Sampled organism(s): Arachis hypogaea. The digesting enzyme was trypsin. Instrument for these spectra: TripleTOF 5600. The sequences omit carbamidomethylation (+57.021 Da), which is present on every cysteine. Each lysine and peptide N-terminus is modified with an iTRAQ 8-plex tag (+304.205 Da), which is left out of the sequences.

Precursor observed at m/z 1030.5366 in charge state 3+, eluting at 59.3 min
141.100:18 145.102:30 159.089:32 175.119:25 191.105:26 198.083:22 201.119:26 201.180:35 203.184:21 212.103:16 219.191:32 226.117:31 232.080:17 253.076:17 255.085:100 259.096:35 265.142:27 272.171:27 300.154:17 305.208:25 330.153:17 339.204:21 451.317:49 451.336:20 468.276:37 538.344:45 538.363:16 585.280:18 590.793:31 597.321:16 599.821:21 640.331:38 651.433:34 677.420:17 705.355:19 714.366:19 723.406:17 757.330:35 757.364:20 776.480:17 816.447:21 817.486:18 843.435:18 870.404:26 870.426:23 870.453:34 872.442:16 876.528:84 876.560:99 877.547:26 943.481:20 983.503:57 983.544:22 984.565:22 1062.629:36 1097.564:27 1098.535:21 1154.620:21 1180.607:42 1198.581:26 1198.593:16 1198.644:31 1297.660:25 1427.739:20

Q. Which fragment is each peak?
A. y5 (876.560), b5 (983.503), y1 (451.317), y2 (538.344), b7-H2O (1180.607), b1 (468.276), y6 (1062.629), y3 (651.433), immonium W (159.089), b6 (1097.564), b8 (1297.660), b4 (870.426), int(PQL) (339.204), b3 (757.364), int(VEA) (300.154), b7 (1198.593), b2 (597.321)

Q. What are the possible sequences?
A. YECLLNTVEACAIDAWPQLSK
Probability: 0.99
Close rivals: none in contention